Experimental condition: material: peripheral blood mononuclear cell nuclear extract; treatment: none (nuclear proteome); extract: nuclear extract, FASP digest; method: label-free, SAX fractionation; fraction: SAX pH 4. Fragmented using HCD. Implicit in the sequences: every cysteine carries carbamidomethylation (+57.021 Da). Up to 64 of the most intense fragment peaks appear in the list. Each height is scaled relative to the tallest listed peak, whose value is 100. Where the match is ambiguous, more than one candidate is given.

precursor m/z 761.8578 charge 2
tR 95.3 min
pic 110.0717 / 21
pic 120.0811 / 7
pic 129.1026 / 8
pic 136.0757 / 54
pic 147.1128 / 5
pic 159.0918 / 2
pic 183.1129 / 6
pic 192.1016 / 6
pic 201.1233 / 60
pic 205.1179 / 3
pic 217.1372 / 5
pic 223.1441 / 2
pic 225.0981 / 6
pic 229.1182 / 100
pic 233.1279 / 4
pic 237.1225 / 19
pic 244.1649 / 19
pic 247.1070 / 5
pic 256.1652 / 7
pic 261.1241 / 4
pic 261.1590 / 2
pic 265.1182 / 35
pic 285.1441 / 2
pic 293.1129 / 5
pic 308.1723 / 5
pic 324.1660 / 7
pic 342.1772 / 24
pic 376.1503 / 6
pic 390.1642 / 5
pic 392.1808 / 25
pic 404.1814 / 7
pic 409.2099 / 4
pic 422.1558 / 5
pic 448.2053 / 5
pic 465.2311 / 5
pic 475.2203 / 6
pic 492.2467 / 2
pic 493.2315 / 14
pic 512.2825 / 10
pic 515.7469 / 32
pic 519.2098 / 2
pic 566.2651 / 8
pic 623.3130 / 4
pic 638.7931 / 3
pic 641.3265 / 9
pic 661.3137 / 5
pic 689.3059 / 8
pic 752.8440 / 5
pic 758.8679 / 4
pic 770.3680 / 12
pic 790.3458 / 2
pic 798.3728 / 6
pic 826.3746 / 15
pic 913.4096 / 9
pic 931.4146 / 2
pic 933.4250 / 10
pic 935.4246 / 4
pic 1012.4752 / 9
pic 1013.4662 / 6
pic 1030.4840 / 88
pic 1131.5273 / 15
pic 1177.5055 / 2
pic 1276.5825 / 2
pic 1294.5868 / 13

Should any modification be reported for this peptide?
No, none to report.

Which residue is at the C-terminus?
Valine, symbol V.

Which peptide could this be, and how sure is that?
* VEYTPYEEGLHSV 99%

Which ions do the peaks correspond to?
- y2, 205.1179
- y3, 342.1772
- y5, 512.2825
- y6, 641.3265
- y7, 770.3680
- y8, 933.4250
- y9, 1030.4840
- y9++, 515.7469
- y10, 1131.5273
- y10++, 566.2651
- y11, 1294.5868
- b2, 229.1182
- b3, 392.1808
- b4, 493.2315
- y3-H2O, 324.1660
- y6-H2O, 623.3130
- y9-H2O, 1012.4752
- y11-H2O, 1276.5825
- y11-H2O++, 638.7931
- b4-H2O, 475.2203
- a2, 201.1233
- a4, 465.2311
- prec-H2O++, 752.8440
- internal HS, 225.0981
- internal PY-CO, 233.1279
- internal YT-CO, 237.1225
- internal YT-H2O, 247.1070
- internal PY, 261.1241
- internal YT, 265.1182
- internal EY, 293.1129
- internal GLH, 308.1723
- internal PYE, 390.1642
- internal YEE, 422.1558
- internal PYEE, 519.2098
- imm(H), 110.0717
- imm(Y), 136.0757

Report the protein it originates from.
Filamin-A (FLNA, P21333), residues 1319 to 1331.

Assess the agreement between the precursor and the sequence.
The theoretical value, m/z 761.8566, yields a relative error of +1.5 ppm.

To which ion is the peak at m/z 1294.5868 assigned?
Peak at m/z 1294.5868, assigned y11: the last 11 residues (YTPYEEGLHSV), charge 1+.